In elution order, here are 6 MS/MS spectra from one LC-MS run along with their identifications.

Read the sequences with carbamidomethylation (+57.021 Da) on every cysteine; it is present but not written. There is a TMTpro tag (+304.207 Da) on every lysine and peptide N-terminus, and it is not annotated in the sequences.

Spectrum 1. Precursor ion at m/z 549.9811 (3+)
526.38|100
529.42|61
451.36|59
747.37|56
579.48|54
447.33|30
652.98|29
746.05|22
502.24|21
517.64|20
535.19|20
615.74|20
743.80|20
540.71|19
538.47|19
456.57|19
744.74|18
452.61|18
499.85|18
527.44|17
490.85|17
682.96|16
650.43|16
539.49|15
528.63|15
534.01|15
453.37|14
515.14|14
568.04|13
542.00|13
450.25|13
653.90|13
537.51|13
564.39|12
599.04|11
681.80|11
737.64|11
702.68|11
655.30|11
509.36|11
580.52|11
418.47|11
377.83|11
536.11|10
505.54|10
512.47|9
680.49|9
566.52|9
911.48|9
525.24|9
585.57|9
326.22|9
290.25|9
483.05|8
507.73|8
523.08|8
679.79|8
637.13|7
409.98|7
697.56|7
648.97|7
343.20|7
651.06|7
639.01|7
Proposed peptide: DGSFTVSAQK [90%]
Modifications: only the fixed ones; Matched intensity: 28%; Cleavages seen: 5 of 9; Residues the ladder does not order: D1-S3, F4-V6
Peak assignments:
mz,ion
409.98,y5-H2O++
451.36,y1
456.57,b6++
499.85,b7++
526.38,b8-H2O++
564.39,b3
579.48,y2
580.52,y2 M+1
650.43,y3
737.64,y4
911.48,b6

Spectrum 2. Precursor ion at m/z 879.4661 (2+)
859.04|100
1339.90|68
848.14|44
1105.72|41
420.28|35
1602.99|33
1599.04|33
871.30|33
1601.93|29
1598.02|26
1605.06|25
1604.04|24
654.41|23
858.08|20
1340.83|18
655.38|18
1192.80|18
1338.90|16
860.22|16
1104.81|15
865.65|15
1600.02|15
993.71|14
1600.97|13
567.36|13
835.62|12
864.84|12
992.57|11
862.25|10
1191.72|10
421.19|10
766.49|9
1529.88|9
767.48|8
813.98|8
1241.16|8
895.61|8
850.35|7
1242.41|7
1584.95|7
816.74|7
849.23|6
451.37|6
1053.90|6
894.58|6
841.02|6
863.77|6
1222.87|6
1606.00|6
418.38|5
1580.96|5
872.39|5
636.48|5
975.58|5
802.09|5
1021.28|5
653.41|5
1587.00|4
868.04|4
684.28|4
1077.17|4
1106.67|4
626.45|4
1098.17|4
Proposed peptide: DFSPLQTQTFNR [90%]
Modifications: only the fixed ones; Matched intensity: 17%; Cleavages seen: 5 of 11; Residues the ladder does not order: P4-L5, T7-R12
Peak assignments:
mz,ion
418.38,y3-H2O
420.28,b1
421.19,b1 M+1
567.36,b2
626.45,a3
636.48,b3-H2O
654.41,b3
766.49,y6
894.58,y7
975.58,b6-NH3
992.57,b6
1104.81,y9
1191.72,y10
1338.90,y11

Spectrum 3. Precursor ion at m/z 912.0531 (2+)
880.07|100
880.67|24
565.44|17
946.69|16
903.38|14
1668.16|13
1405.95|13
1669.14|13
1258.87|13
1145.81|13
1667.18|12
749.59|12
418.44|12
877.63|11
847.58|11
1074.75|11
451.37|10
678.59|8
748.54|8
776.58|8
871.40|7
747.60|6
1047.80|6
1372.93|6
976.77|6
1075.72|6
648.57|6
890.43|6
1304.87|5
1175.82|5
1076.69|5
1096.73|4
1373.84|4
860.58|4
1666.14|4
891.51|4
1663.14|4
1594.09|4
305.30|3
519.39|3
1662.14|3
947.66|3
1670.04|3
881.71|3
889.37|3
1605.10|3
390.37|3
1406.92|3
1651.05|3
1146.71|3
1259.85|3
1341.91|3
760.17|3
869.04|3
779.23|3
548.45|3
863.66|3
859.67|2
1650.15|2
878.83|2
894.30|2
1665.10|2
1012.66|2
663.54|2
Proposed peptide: LTEQAVQAINK [99%]
Modifications: only the fixed ones; Matched intensity: 49%; Cleavages seen: 10 of 10; Residues the ladder does not order: none
Peak assignments:
mz,ion
390.37,a1
418.44,b1
451.37,y1
519.39,b2
548.45,y2-NH3
565.44,y2
648.57,b3
678.59,y3
748.54,a4
749.59,y4
776.58,b4
847.58,b5
859.67,y5-H2O
860.58,y5-NH3
877.63,y5
903.38,p-H2O++
946.69,b6
947.66,b6 M+1
976.77,y6
1047.80,y7
1074.75,b7
1075.72,b7 M+1
1145.81,b8
1146.71,b8 M+1
1175.82,y8
1258.87,b9
1259.85,b9 M+1
1304.87,y9
1372.93,b10
1373.84,b10 M+1
1405.95,y10
1406.92,y10 M+1

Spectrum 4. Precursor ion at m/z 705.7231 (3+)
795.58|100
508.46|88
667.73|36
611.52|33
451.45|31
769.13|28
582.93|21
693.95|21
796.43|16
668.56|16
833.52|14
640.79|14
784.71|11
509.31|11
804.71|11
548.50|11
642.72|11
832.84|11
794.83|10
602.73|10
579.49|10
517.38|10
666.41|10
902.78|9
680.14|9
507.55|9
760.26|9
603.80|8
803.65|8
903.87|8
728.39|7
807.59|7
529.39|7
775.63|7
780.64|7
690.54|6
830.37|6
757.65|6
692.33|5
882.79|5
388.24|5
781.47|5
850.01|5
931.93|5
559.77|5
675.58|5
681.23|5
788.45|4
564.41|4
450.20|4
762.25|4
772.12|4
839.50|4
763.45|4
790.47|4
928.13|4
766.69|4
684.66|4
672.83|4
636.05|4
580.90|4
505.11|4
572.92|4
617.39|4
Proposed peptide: AEAQVVMMGLDSAGK [99%]
Modifications: only the fixed ones; Matched intensity: 54%; Cleavages seen: 9 of 14; Residues the ladder does not order: A1-V5, V6-M7
Peak assignments:
mz,ion
451.45,y1
508.46,y2
509.31,y2 M+1
517.38,b7++
548.50,a3
579.49,y3
582.93,b8++
611.52,b9++
666.41,y4
667.73,b10++
769.13,b12++
795.58,b13-H2O++
803.65,b5
804.71,b13++

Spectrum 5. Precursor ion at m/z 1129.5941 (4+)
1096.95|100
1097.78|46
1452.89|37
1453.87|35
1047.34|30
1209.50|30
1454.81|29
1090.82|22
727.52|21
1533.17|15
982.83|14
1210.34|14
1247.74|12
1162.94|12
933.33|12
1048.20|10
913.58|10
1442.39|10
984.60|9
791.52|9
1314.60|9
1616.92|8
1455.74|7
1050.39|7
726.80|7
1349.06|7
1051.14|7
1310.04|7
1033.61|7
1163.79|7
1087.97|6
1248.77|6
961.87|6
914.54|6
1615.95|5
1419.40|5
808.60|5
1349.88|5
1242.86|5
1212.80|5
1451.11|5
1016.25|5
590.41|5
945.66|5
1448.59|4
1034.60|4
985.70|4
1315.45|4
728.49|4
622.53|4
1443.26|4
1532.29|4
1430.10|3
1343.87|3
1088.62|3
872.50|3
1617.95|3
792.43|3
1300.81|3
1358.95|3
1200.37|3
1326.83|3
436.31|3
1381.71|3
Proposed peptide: ELEDLEVDGQKVEVPQPLSWYPEELAWHTNLSR [99%]
Modifications: only the fixed ones; Matched intensity: 56%; Cleavages seen: 15 of 32; Residues the ladder does not order: E1-D4, L5-E6, V7-D8, G9-K11, P15-Q16, P17-L18, S19-W20, P22-L25, T29-R33
Peak assignments:
mz,ion
590.41,y5
727.52,y6
728.49,y6 M+1
791.52,b4
792.43,b4 M+1
913.58,y7
914.54,y7 M+1
933.33,b11++
982.83,b12++
984.60,y8
985.70,y8 M+1
1033.61,b6
1034.60,b6 M+1
1047.34,b13++
1096.95,b14++
1162.94,y19++
1200.37,b16-H2O++
1209.50,b16++
1247.74,b8
1314.60,b18++
1451.11,b20++
1452.89,y12
1453.87,y12 M+1
1615.95,y13

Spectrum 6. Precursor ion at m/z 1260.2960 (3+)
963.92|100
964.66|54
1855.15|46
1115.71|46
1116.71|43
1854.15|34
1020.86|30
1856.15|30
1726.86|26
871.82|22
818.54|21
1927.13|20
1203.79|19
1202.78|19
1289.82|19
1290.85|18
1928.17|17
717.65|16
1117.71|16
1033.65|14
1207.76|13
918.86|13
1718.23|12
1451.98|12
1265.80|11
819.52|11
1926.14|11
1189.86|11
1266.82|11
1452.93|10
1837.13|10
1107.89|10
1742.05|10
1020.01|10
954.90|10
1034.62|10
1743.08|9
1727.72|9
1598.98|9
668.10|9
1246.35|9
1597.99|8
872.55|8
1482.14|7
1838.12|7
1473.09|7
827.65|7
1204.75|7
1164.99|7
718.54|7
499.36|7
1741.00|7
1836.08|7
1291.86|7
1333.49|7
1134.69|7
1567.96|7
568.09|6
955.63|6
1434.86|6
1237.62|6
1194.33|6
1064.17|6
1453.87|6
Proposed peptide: WLNDAETMSVDSSLPSPNQLSSPSLGFDGLPGR [90%]
Modifications: only the fixed ones; Matched intensity: 50%; Cleavages seen: 13 of 32; Residues the ladder does not order: W1-E6, S9-V10, D11-S12, P15-S16, P17-L20, P23-L25, G26-D28, G29-R33
Peak assignments:
mz,ion
499.36,y5
568.09,b7++
818.54,y8
819.52,y8 M+1
827.65,b12++
871.82,y17++
963.92,y19++
1033.65,b6
1034.62,b6 M+1
1115.71,y11
1134.69,b7
1164.99,y23++
1202.78,y12
1265.80,b8
1266.82,b8 M+1
1289.82,y13
1290.85,y13 M+1
1434.86,b10-NH3
1451.98,b10
1452.93,b10 M+1
1741.00,b13
1742.05,y17
1743.08,y17 M+1
1836.08,b14-H2O
1854.15,b14
1855.15,b14 M+1
1926.14,y19

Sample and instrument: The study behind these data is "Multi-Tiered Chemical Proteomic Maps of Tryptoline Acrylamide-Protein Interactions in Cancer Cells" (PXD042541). Sample from Homo sapiens. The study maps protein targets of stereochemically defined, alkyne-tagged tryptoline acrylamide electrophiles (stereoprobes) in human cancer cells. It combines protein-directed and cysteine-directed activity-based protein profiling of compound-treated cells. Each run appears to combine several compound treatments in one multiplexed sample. The sample: strain: Ramos; material: cells. Proteolysis: trypsin. Fragmentation method: CID. Expect fragment mass errors of up to 0.5 m/z.